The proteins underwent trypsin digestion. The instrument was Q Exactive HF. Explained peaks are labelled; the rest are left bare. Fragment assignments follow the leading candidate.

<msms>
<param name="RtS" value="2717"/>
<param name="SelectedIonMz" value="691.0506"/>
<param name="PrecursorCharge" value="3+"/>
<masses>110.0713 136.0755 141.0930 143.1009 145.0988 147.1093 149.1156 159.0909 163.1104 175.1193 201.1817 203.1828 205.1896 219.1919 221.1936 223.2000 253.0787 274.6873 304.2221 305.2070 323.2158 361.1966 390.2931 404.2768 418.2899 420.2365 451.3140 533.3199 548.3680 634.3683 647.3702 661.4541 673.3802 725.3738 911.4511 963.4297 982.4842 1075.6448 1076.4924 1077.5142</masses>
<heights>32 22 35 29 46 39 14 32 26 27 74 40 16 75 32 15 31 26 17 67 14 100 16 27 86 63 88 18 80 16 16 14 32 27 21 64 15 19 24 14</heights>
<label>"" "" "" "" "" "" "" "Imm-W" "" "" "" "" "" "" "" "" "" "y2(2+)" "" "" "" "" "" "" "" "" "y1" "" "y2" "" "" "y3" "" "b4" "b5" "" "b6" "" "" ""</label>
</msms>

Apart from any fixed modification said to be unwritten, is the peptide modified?
Yes. Reportable: an iTRAQ 8-plex tag on the N-terminus and an iTRAQ 8-plex tag on K13.

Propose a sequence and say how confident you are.
[+304.2054]-FGSEWASQNVLPK[+304.2054] (prob. 99%)

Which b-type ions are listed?
b4, b5 and b6.

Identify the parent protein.
Protein phosphatase PP2A regulatory subunit A (C7M84_016771, A0A3R7MT78), residues 426 to 438 (other genes whose proteins hold it: 1).

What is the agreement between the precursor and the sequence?
Compared with the calculated m/z (691.0526), the error amounts to -2.9 ppm.

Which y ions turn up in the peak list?
y1, y2 and y3.